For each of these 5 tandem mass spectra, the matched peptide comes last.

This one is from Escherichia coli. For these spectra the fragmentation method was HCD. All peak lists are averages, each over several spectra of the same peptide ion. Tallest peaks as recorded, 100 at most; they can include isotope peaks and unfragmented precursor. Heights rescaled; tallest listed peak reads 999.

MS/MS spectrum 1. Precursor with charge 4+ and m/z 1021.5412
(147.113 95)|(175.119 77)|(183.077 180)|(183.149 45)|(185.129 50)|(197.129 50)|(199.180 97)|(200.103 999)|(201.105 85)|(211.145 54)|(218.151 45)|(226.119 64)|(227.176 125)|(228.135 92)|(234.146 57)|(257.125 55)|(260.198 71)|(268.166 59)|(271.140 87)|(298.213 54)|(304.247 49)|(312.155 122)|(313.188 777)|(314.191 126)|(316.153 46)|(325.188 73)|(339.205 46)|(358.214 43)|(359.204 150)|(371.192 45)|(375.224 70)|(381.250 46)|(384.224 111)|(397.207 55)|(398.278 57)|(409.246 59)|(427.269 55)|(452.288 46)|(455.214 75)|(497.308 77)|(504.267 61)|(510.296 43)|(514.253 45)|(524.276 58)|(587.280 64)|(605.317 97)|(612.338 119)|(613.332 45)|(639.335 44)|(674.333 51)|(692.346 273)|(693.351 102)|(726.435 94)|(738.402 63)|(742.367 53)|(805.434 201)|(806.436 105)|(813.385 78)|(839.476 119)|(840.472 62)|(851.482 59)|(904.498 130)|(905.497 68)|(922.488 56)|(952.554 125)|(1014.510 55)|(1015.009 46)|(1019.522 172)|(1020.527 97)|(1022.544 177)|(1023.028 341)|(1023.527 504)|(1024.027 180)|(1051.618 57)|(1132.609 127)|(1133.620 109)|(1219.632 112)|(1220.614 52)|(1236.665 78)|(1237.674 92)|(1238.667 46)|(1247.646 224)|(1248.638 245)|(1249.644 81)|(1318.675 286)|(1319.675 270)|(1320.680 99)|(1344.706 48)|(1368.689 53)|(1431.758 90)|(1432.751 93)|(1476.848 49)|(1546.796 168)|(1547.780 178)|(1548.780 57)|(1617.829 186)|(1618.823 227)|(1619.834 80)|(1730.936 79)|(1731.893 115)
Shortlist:
- IPEPLGGAHRNPEAMAASLKAQLLADLADLDVLSTEDLK	0.99
PTMs: none | Formula: C178H296N48O59S | Calculated monoisotopic mass: 4082.1358 Da | Bond coverage: 21 of 38 | Residues whose order the peaks leave open: I1-P2, P4-E13, A14-M15, A16-Q22
Fragment ions: 313.188 -> int(AQL) | 1318.675 -> y12+ | 692.346 -> y6+ | 1319.675 -> y12+ isotope | 1248.638 -> y36+++ | 1618.823 -> y15+ isotope | 1247.646 -> y11+ | 805.434 -> y7+ | 1617.829 -> y15+ | 1547.780 -> y14+ isotope | 1019.522 -> y9+ | 1546.796 -> y14+ | 904.498 -> y8+ | 1132.609 -> y10+ | 314.191 -> int(AQL) isotope | 1133.620 -> y10+ isotope | 806.436 -> y7+ isotope | 693.351 -> y6+ isotope | 1320.680 -> y12+ 2nd isotope | 605.317 -> y5+ | 1020.527 -> y9+ isotope | 147.113 -> y1+ | 1432.751 -> y13+ isotope | 228.135 -> int(LGG) | 1431.758 -> y13+ | 1619.834 -> y15+ 2nd isotope | 1730.936 -> y16+ | 325.188 -> int(PLGG) | 260.198 -> y2+ | 375.224 -> y3+ | 905.497 -> y8+ isotope | 504.267 -> y4+ | 268.166 -> int(PLG) | 524.276 -> b15+++ | 1548.780 -> y14+ 2nd isotope | 922.488 -> y17++ | 397.207 -> int(EPLG) | 211.145 -> b2+ | 298.213 -> int(LLA) | 1368.689 -> b13+ | 674.333 -> y6-H2O+ | 371.192 -> int(ADLA) | 183.149 -> a2+

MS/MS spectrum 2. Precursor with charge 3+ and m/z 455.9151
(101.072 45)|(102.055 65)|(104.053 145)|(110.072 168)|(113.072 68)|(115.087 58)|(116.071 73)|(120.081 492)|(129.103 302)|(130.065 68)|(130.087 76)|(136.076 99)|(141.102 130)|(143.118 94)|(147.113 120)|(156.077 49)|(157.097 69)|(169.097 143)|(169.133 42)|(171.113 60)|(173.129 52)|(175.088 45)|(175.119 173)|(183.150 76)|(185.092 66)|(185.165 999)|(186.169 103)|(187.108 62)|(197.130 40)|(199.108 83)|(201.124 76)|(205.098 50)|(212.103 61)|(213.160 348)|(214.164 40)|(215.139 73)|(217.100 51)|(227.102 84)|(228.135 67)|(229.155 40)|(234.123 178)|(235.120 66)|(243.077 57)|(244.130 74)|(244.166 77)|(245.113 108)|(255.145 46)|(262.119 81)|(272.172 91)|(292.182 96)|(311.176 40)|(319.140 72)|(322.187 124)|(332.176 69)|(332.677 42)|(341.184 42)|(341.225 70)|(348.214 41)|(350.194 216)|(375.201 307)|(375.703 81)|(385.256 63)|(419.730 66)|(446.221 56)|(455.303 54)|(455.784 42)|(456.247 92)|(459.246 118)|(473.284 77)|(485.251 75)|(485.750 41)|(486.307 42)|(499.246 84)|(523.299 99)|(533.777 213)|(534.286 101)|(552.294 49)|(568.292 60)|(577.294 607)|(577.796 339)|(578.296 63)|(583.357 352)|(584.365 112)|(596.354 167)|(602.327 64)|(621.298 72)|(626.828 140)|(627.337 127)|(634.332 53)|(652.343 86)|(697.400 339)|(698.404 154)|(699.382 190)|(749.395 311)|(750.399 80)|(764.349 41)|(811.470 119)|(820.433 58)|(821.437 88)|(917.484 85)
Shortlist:
- IVSPMTGYVSRR	0.99
PTMs: none | Formula: C59H100N18O17S | Calculated monoisotopic mass: 1364.7235 Da | Bond coverage: 6 of 11 | Residues whose order the peaks leave open: T6-R11
Fragment ions: 185.165 -> a2+ | 577.294 -> y10++ | 213.160 -> b2+ | 577.796 -> y10++ isotope | 533.777 -> y9++ | 175.119 -> y1+ | 104.053 -> imm(M) | 626.828 -> y11++ | 627.337 -> y11++ isotope | 186.169 -> a2+ isotope | 534.286 -> y9++ isotope | 136.076 -> imm(Y) | 485.251 -> y8++ | 419.730 -> y7++ | 578.296 -> y10++ 2nd isotope | 568.292 -> y10-H2O++ | 485.750 -> y8++ isotope | 214.164 -> b2+ isotope

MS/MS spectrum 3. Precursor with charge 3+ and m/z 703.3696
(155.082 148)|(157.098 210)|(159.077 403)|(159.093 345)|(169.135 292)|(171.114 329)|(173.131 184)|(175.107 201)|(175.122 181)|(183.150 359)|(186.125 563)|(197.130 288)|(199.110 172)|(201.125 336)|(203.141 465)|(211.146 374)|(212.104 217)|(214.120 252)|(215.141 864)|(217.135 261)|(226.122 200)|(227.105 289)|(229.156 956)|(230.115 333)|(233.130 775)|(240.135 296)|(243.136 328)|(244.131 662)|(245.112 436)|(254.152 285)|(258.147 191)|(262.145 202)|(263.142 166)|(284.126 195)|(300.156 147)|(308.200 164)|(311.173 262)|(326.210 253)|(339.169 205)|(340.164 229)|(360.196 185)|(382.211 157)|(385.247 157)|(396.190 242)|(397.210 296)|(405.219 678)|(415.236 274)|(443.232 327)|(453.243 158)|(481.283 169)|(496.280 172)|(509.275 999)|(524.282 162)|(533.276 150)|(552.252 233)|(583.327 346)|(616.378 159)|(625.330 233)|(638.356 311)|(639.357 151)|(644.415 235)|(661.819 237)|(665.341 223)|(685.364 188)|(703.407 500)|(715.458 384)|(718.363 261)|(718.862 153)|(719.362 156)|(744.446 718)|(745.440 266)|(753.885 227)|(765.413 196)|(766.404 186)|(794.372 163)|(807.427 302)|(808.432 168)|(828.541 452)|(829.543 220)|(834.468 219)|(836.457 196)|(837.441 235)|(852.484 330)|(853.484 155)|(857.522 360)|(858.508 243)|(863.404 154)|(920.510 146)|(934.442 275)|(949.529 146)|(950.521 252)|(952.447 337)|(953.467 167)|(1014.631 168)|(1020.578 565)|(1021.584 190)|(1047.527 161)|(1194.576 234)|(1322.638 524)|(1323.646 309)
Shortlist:
- ISGYMLESALEAGLAAAGLSAL	0.90
PTMs: none | Formula: C93H154N22O31S | Calculated monoisotopic mass: 2107.0871 Da | Bond coverage: 9 of 21 | Residues whose order the peaks leave open: I1-S2, Y4-M5, S8-A9, L10-E11, A12-G13, L14-S20, A21-L22
Fragment ions: 1322.638 -> b13+ | 203.141 -> y2+ | 952.447 -> b9+ | 201.125 -> b2+ | 1323.646 -> b13+ isotope | 240.135 -> b3-H2O+ | 934.442 -> b9-H2O+ | 1194.576 -> b11+ | 552.252 -> b5+ | 665.341 -> b6+ | 258.147 -> b3+ | 173.131 -> a2+ | 794.372 -> b7+ | 1047.527 -> b10-H2O+ | 385.247 -> y4-H2O+ | 863.404 -> b8-H2O+

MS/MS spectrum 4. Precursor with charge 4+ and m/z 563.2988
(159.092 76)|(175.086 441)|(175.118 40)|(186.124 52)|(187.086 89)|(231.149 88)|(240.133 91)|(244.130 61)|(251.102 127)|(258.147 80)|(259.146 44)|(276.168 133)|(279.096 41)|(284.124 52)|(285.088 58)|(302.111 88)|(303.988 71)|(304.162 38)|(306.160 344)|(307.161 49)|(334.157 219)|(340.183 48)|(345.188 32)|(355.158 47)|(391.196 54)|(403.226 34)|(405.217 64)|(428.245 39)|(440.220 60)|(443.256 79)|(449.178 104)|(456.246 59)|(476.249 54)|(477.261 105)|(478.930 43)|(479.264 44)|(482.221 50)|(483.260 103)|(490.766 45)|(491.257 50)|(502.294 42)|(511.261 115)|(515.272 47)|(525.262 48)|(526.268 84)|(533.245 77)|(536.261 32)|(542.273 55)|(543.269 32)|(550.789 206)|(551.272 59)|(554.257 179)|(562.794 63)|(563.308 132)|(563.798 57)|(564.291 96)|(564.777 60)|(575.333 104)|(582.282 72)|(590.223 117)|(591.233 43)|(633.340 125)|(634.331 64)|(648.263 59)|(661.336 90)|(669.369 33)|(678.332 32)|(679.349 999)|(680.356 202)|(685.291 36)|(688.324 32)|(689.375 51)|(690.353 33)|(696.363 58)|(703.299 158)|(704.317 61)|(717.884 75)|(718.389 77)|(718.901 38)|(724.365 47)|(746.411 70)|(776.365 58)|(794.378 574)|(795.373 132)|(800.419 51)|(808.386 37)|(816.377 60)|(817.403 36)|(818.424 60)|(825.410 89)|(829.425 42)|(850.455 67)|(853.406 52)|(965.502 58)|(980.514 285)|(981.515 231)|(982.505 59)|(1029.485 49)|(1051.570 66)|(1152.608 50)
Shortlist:
- KGEC(+57.02)DLIPGKTAPHIMVVER	0.99
PTMs: carbamidomethylation on C4 | Formula: C97H164N28O29S2 | Calculated monoisotopic mass: 2249.1660 Da | Bond coverage: 14 of 19 | Residues whose order the peaks leave open: K1-G2, E3-D5, G9-K10, P13-H14
Fragment ions: 980.514 -> y8+ | 981.515 -> y8+ isotope | 703.299 -> b6+ | 633.340 -> y5+ | 590.223 -> b5+ | 526.268 -> y9++ | 718.389 -> y13++ isotope | 717.884 -> y13++ | 746.411 -> y6+ | 1051.570 -> y9+ | 816.377 -> b7+ | 982.505 -> y8+ 2nd isotope | 965.502 -> b18-NH3++ | 186.124 -> b2+ | 800.419 -> b15-H2O++ | 1152.608 -> y10+ | 1029.485 -> b19-H2O++ | 490.766 -> y8++ | 479.264 -> y13+++ isotope | 478.930 -> y13+++ | 591.233 -> b5+ isotope | 502.294 -> y4+ | 175.118 -> y1+ | 304.162 -> y2+ | 718.901 -> y13++ 2nd isotope | 685.291 -> b6-H2O+ | 403.226 -> y3+ | 669.369 -> y12++

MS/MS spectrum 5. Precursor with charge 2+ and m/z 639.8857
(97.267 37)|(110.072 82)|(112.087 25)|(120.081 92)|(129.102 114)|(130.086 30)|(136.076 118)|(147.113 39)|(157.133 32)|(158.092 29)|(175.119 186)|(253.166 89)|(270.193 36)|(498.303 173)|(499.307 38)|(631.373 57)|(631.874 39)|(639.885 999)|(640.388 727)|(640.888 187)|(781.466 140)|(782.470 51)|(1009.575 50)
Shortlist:
- IRIDGHLISVR	0.90
PTMs: none | Formula: C56H99N19O15 | Calculated monoisotopic mass: 1277.7568 Da | Bond coverage: 3 of 10 | Residues whose order the peaks leave open: I1-R2, I3-D4, G5-V10
Fragment ions: 639.885 -> p++ | 640.388 -> p++ isotope | 640.888 -> p++ 2nd isotope | 175.119 -> y1+ | 498.303 -> b4+ | 781.466 -> y7+ | 253.166 -> b2-NH3+ | 110.072 -> imm(H) | 631.373 -> p-NH3++ | 782.470 -> y7+ isotope | 1009.575 -> y9+ | 631.874 -> p-NH3++ isotope | 499.307 -> b4+ isotope | 270.193 -> b2+ | 158.092 -> y1-NH3+ | 112.087 -> imm(R-NH3)